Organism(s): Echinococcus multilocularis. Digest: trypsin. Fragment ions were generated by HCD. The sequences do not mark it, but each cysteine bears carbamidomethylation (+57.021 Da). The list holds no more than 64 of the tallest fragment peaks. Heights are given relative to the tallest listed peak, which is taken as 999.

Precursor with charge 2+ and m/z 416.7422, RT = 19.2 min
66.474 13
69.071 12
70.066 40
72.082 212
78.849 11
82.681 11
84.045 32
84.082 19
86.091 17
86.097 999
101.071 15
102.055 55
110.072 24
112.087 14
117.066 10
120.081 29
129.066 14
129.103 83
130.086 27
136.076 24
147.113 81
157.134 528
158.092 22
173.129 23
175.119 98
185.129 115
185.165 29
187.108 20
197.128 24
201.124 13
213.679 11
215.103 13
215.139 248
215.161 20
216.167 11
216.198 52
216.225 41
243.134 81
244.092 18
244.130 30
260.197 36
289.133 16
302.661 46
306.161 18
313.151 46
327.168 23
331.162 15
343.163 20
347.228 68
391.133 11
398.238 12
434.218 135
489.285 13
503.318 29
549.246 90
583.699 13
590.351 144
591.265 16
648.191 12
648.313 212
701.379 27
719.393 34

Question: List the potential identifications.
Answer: LESGVSLK, probability 0.99

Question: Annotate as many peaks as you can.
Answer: 147.113 -> y1 +K, 260.197 -> y2 +L, 347.228 -> y3 +S, 503.318 -> y5 +GV, 590.351 -> y6 +S, 719.393 -> y7 +E, 243.134 -> b2 +LE, 129.103 -> y1-H2O, 130.086 -> y1-NH3, 701.379 -> y7-H2O, 215.139 -> a2, 173.129 -> int. SL-CO, 187.108 -> int. VS, 201.124 -> int. SL, 244.130 -> int. SGV, 331.162 -> int. SGVS, 72.082 -> Imm-V, 84.045 -> Imm-E-H2O, 84.082 -> Imm-K-NH3, 86.097 -> Imm-L/I, 102.055 -> Imm-E

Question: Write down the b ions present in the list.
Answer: b2.